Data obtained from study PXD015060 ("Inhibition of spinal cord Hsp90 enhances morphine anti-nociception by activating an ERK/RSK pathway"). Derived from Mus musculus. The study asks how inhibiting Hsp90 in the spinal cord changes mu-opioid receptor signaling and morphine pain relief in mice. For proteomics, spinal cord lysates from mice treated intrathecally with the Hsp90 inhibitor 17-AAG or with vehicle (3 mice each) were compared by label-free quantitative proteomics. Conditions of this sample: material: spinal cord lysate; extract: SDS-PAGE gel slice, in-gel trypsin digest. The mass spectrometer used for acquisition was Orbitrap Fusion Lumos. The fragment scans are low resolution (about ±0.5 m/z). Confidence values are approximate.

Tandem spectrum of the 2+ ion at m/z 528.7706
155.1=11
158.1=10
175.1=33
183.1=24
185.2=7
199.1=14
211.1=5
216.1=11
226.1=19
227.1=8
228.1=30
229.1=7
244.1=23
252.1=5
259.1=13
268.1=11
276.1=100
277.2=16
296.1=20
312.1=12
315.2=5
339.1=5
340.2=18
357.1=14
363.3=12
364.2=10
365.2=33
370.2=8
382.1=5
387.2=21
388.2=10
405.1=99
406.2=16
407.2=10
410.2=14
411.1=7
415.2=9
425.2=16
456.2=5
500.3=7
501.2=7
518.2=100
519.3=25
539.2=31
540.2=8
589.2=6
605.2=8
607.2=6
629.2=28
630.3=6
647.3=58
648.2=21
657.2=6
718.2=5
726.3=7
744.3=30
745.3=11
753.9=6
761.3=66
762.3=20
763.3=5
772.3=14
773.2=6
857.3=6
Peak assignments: [(175.1, "y(1)"), (276.1, "y(2)"), (405.1, "y(3)"), (518.2, "y(4)"), (647.3, "y(5)"), (761.3, "y(6)"), (183.1, "b(2)"), (296.1, "b(3)"), (410.2, "b(4)"), (539.2, "b(5)"), (259.1, "y(2)-17"), (387.2, "y(3)-18"), (500.3, "y(4)-18"), (629.2, "y(5)-18"), (857.3, "y(7)-17"), (155.1, "a(2)"), (268.1, "a(3)"), (382.1, "a(4)"), (406.2, "y(3) iso1"), (519.3, "y(4) iso1"), (540.2, "b(5) iso1"), (648.2, "y(5) iso1"), (762.3, "y(6) iso1")]
Sequence: (-nh3)-QALNEIETR
Estimated confidence: very high, 99%
Modified residues: ammonia loss on the N-terminus
Share of listed intensity explained: 62%
Precursor neutral mass: 1055.527 Da